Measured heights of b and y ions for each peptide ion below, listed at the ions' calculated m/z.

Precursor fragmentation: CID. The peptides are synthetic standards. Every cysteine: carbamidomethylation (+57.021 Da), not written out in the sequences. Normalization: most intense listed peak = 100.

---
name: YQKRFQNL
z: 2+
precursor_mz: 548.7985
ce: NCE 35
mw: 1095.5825
mz: [246.14,292.13,339.19,362.20,374.20,403.24,420.22,426.23,467.27,483.25,521.27,576.33,677.37,723.39,805.47,851.45,933.53,965.50]
rel: [10.0,42.0,1.0,2.0,2.0,22.0,1.0,13.0,22.0,72.0,6.0,17.0,41.0,13.0,100.0,38.0,2.0,1.0]
annotation: ["y2","b2","y5^2","b5^2","y3","y6^2","b3","b6^2","y7^2","b7^2","y4","b4","y5","b5","y6","b6","y7","b7"]

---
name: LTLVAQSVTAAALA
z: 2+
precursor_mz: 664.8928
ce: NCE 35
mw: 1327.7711
mz: [203.14,274.18,416.25,498.33,517.30,616.37,626.39,703.40,713.42,812.49,831.46,913.54,984.57,1055.61,1126.65]
rel: [10.5,10.5,10.5,36.9,47.4,10.5,52.6,26.3,10.5,31.6,36.9,10.5,10.5,31.6,100.0]
annotation: ["y2","y3","y5","b5","y6","y7","b6","y8","b7","b8","y9","b9","b10","b11","b12"]

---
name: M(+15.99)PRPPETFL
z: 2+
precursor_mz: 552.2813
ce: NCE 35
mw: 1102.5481
mz: [245.10,249.63,279.17,362.68,380.22,401.20,413.20,430.24,478.76,486.73,498.25,703.37,724.34,825.39,859.47,956.52,972.46]
rel: [1.0,1.0,31.0,3.0,7.0,29.0,28.0,1.0,29.0,100.0,2.0,35.0,25.0,75.0,3.0,1.0,24.0]
annotation: ["b2","b4^2","y2","b6^2","y3","b3","b7^2","y7^2","y8^2","b8^2","b4","y6","b6","b7","y7","y8","b8"]

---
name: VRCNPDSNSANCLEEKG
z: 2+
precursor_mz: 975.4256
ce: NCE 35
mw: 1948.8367
mz: [333.18,416.21,462.22,530.25,575.30,608.26,627.30,662.28,688.28,710.80,735.33,742.33,744.82,767.83,809.34,829.36,847.84,849.38,873.86,920.41,925.89,937.91,943.41,1007.45,1030.44,1101.47,1121.49,1208.52,1215.52,1323.55,1375.55,1420.60,1488.63,1534.64,1617.67,1694.67,1746.72]
rel: [4.0,2.0,5.0,18.0,6.0,2.0,1.0,1.0,6.0,2.0,9.0,100.0,16.0,1.0,9.0,9.0,5.0,10.0,17.0,9.0,4.0,16.0,20.0,6.0,8.0,28.0,5.0,56.0,19.0,1.0,10.0,11.0,24.0,1.0,37.0,3.0,17.0]
annotation: ["y3","b3","y4","b4","y5","b11^2","b5","y12^2","b12^2","y13^2","y6","b6","b13^2","y14^2","b14^2","b7","y15^2","y7","b15^2","y8","y16^2","b16^2","b8","y9","b9","b10","y10","y11","b11","y12","b12","y13","b13","y14","b14","y15","b15"]

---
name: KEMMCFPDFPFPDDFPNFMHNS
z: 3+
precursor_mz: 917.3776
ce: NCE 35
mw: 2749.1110
mz: [357.15,423.68,488.19,497.22,520.23,593.74,612.24,635.26,642.27,660.77,680.26,715.80,734.30,749.30,764.33,782.83,821.84,827.32,846.36,856.36,879.35,924.38,952.89,962.40,993.42,1035.94,1039.40,1058.44,1108.45,1115.95,1131.97,1181.47,1186.47,1197.49,1223.48,1246.99,1266.02,1320.53,1430.59,1467.60,1564.65]
rel: [3.0,3.0,4.0,2.0,4.0,3.0,1.0,4.0,11.0,100.0,7.0,10.0,4.0,3.0,4.0,69.0,5.0,37.0,45.0,20.0,11.0,3.0,13.0,56.0,14.0,16.0,12.0,4.0,7.0,2.0,5.0,2.0,40.0,2.0,5.0,1.0,1.0,46.0,36.0,5.0,4.0]
annotation: ["y3","y7^2","y4","y8^2","b4","b9^2","y10^2","y5","b10^2","y11^2","b5","b11^2","y12^2","y6","b12^2","y13^2","b13^2","b6","y7","y14^2","b14^2","b7","b15^2","y16^2","y8","y17^2","b8","b17^2","y9","y18^2","b18^2","y19^2","b9","b19^2","y10","y20^2","b20^2","y11","b11","y12","y13"]

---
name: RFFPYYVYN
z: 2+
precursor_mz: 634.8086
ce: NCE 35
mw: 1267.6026
mz: [296.12,304.18,395.19,437.72,451.25,487.25,548.30,558.26,568.78,711.36,818.37,874.42,973.49,1136.56]
rel: [54.0,2.0,11.0,5.0,24.0,22.0,2.0,9.0,54.0,11.0,22.0,29.0,100.0,40.0]
annotation: ["y2","b2","y3","b6^2","b3","b7^2","b4","y4","b8^2","b5","y6","b6","b7","b8"]

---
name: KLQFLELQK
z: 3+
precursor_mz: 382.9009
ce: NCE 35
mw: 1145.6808
mz: [147.11,194.63,242.19,259.16,275.17,315.69,370.24,388.26,389.23,436.77,500.79,517.30,630.38,759.44]
rel: [3.0,2.0,4.0,5.0,2.0,28.0,9.0,9.0,5.0,3.0,10.0,100.0,10.0,3.0]
annotation: ["y1","y3^2","b2","b4^2","y2","y5^2","b3","y3","y6^2","b7^2","b8^2","y4","y5","b6"]

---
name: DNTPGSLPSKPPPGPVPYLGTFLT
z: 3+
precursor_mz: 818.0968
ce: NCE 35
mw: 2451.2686
mz: [331.12,572.23,651.37,685.32,771.40,792.45,884.49,901.46,911.49,941.03,958.00,986.51,997.49,1013.06,1037.04,1061.58,1110.57,1112.11,1167.11]
rel: [5.7,1.9,5.7,24.5,15.1,3.8,22.7,9.4,5.7,7.6,9.4,5.7,9.4,3.8,24.5,9.4,100.0,11.3,17.0]
annotation: ["b3","b6","y6","b7","b16^2","y15^2","y17^2","b18^2","y8","y18^2","b19^2","b20^2","b10","y20^2","b21^2","y21^2","b22^2","y22^2","b23^2"]

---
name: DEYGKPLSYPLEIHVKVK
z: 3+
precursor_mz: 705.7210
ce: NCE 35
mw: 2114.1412
mz: [245.08,246.18,297.13,345.66,362.25,374.28,402.20,408.14,426.77,445.72,465.16,473.34,483.31,527.25,531.84,575.77,593.26,610.40,613.37,632.32,656.88,690.31,696.84,713.43,723.49,753.38,761.95,803.39,821.91,826.00,852.53,854.51,871.44,890.43,935.49,965.61,985.03,1000.56,1053.49,1062.67,1150.54,1225.73,1263.63,1312.76,1392.67,1505.75]
rel: [11.4,6.8,9.1,2.3,4.5,8.0,4.5,12.5,13.6,8.0,11.4,12.5,3.4,6.8,22.7,21.6,20.5,25.0,25.0,14.8,19.3,46.6,100.0,3.4,15.9,50.0,75.0,17.0,33.0,12.5,25.0,36.4,37.5,21.6,46.6,15.9,47.7,5.7,28.4,14.8,5.7,2.3,17.0,2.3,4.5,3.4]
annotation: ["b2","y2","b5^2","b6^2","y6^2","y3","b7^2","b3","y7^2","b8^2","b4","y4","y8^2","b9^2","y9^2","b10^2","b5","y5","y10^2","b11^2","y11^2","b6","b12^2","y12^2","y6","b13^2","y13^2","b7","b14^2","y14^2","y7","y15^2","b15^2","b8","b16^2","y8","b17^2","y17^2","b9","y9","b10","y10","b11","y11","b12","b13"]

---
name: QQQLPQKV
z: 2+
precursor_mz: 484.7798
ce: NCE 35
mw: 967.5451
mz: [246.18,257.12,356.72,374.24,385.18,426.24,471.29,498.27,584.38,712.44,723.38]
rel: [8.0,3.0,2.0,2.0,3.0,7.0,100.0,8.0,9.0,7.0,6.0]
annotation: ["y2","b2","y6^2","y3","b3","b7^2","y4","b4","y5","y6","b6"]

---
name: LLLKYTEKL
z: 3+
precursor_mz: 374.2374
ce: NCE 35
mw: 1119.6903
mz: [132.10,227.18,327.18,366.74,391.23,447.77,495.31,504.31]
rel: [2.0,14.0,1.0,3.0,2.0,100.0,3.0,27.0]
annotation: ["y1","b2","y5^2","b6^2","y6^2","y7^2","b8^2","y8^2"]